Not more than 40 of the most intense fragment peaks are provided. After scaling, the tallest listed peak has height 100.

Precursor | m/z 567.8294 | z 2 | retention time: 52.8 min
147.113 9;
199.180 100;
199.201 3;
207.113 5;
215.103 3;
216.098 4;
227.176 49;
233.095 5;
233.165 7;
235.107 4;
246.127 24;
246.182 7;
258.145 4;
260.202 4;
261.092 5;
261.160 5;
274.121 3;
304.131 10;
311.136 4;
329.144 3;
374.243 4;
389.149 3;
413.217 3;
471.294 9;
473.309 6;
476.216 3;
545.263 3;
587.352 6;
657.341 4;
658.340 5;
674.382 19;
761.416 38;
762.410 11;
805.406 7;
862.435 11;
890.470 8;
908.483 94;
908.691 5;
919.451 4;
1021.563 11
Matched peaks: y_1 +K = 147.11, y_2 +V = 246.18, y_5 +GGI = 473.31, y_6 +N = 587.35, y_7 +S = 674.38, y_8 +S = 761.42, y_9 +F = 908.48, y_10 +L = 1021.56, b_2 +IL = 227.18, b_3 +F = 374.24, y_9-H2O = 890.47, a_2 = 199.18, internal FS-CO = 207.11, internal LF-CO = 233.17, internal FS = 235.11, internal LF = 261.16
Shortlist:
1. ILFSSNGGIVK | high, 99%
Calculated mass: 1133.6445 Da | Error: -0.2 ppm | Matched intensity: 73% | From protein: Polypyrimidine tract-binding protein 1 (PTBP1, Q8WN55) | Position in protein: 498-508 | Species: Bos taurus | Measured neutral mass: 1133.644 Da

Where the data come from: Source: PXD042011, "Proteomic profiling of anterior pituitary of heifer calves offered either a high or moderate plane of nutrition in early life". The sample comes from Bos taurus. Conditions of this sample: material: anterior pituitary; treatment: high plane of nutrition; time: 21 weeks of age. Proteolysis was carried out with trypsin. Recorded with HCD fragmentation (instrument: Q Exactive HF).